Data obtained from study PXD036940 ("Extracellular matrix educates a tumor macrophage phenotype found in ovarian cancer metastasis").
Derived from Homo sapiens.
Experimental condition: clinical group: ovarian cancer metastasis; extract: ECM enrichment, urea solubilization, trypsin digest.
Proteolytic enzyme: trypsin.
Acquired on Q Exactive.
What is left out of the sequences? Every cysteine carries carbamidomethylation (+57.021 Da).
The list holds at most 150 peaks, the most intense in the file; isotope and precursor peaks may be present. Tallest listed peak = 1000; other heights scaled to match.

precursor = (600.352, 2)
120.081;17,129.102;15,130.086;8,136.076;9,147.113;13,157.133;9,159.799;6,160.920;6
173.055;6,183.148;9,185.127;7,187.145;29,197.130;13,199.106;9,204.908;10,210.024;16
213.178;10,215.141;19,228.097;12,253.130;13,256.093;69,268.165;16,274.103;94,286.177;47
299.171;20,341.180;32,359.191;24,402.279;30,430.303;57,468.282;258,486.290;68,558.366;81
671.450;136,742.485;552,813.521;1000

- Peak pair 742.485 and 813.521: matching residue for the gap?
  A gap of 71.036 fits alanine (A), residue mass 71.037.

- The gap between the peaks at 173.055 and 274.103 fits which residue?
  Between the peaks lies a gap of 101.048, matching threonine (T), for which the residue mass is 101.048.

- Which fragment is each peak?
  y1+: 147.113
y4+: 430.303
y5+: 558.366
y6+: 671.450
y7+: 742.485
y8+: 813.521
b2+: 173.055
b3+: 274.103
y1-H2O+: 129.102
y1-NH3+: 130.086
b3-H2O+: 256.093
internal-LA-CO: 157.133
internal-LA: 185.127
internal-TL-CO: 187.145
internal-TL-H2O: 197.130
internal-TL: 215.141
internal-TLA-H2O: 268.165
internal-TLA: 286.177
internal-IQG: 299.171

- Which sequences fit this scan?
  GDTLAAIQGLLK
Confidence: almost certain, 99%

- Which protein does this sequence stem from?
  Spectrin alpha chain, non-erythrocytic 1 (SPTAN1, Q13813), residues 1899 to 1910.